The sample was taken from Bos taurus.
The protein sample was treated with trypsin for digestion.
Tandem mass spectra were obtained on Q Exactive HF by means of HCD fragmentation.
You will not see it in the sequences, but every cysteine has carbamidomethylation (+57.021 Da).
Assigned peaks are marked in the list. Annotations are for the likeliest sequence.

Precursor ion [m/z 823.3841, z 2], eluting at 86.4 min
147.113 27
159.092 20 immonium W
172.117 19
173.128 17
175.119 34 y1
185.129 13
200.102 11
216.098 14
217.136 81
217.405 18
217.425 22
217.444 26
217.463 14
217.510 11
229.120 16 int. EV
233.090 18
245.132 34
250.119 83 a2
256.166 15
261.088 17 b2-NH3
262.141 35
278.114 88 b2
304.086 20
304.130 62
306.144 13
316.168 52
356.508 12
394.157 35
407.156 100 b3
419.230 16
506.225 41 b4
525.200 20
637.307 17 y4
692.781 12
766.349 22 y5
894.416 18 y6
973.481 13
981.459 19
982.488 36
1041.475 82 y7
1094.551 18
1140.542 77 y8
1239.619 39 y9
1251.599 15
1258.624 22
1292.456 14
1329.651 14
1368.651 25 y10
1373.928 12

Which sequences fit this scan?
1. NYEVVFQEEFWR (0.99)

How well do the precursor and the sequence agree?
Taking 823.3859 as the calculated m/z, the error equals -2.2 ppm.

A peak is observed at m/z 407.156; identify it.
Ion b3 is the peak at m/z 407.156: the first 3 residues (NYE), charge 1+.

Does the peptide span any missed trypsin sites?
The peptide contains none.